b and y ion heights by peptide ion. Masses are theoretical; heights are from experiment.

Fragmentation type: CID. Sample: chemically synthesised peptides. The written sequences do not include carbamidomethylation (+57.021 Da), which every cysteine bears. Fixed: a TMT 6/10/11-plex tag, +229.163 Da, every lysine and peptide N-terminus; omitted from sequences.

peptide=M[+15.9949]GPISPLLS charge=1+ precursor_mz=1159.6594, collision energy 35
377.206: 3 = b1
429.271: 2 = y4
434.227: 2 = b2
644.364: 13 = b4
726.440: 2 = y7
731.396: 39 = b5
783.461: 8 = y8
941.533: 30 = b7
1054.617: 100 = b8

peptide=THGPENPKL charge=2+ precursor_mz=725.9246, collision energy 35
331.218: 30 = b1
433.222: 2 = b6^2
463.779: 1 = y6^2
468.277: 47 = b2
481.748: 9 = b7^2
489.360: 6 = y2
492.290: 4 = y7^2
525.298: 39 = b3
560.819: 68 = y8^2
586.413: 77 = y3
622.351: 2 = b4
660.377: 98 = b8^2
700.456: 48 = y4
751.394: 35 = b5
829.498: 4 = y5
865.437: 56 = b6
926.551: 64 = y6
962.489: 3 = b7
983.572: 100 = y7
1120.631: 40 = y8

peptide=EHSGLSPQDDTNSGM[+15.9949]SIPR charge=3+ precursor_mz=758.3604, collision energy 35
248.639: 11 = b2^2
272.172: 21 = y2
320.666: 8 = b4^2
359.213: 3 = b1
385.256: 3 = y3
420.724: 8 = b6^2
469.251: 5 = b7^2
472.288: 8 = y4
496.272: 8 = b2
533.280: 13 = b8^2
583.304: 5 = b3
590.793: 29 = b9^2
619.323: 3 = y5
640.325: 11 = b4
648.307: 24 = b10^2
668.794: 8 = y12^2
676.345: 16 = y6
698.831: 11 = b11^2
717.320: 100 = y13^2
763.377: 5 = y7
799.368: 16 = b13^2
827.879: 5 = b14^2
840.441: 37 = b6
845.889: 71 = y16^2
877.420: 16 = y8
889.405: 3 = y17^2
901.397: 13 = b15^2
937.494: 3 = b7
944.913: 11 = b16^2
957.934: 5 = y18^2
978.467: 11 = y9
1001.455: 37 = b17^2
1049.981: 3 = b18^2
1093.494: 11 = y10
1208.521: 11 = y11
1433.633: 5 = y13

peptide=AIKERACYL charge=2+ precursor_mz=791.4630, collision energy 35
301.207: 12 = b1
414.291: 10 = b2
450.800: 11 = b4^2
528.850: 33 = b5^2
564.369: 11 = b6^2
584.821: 7 = y7^2
641.363: 8 = y8^2
644.384: 37 = b7^2
682.334: 48 = y5
725.916: 100 = b8^2
771.549: 25 = b3
811.377: 11 = y6
900.592: 43 = b4
1056.693: 3 = b5
1127.730: 2 = b6
1168.635: 28 = y7
1281.719: 23 = y8

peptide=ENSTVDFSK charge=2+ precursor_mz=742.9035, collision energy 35
359.213: 9 = b1
376.276: 14 = y1
463.308: 10 = y2
473.256: 8 = b2
560.288: 7 = b3
610.376: 100 = y3
661.335: 12 = b4
725.403: 27 = y4
760.404: 9 = b5
824.472: 11 = y5
875.431: 93 = b6
925.519: 9 = y6
1012.551: 9 = y7
1022.499: 8 = b7
1109.531: 7 = b8
1126.594: 12 = y8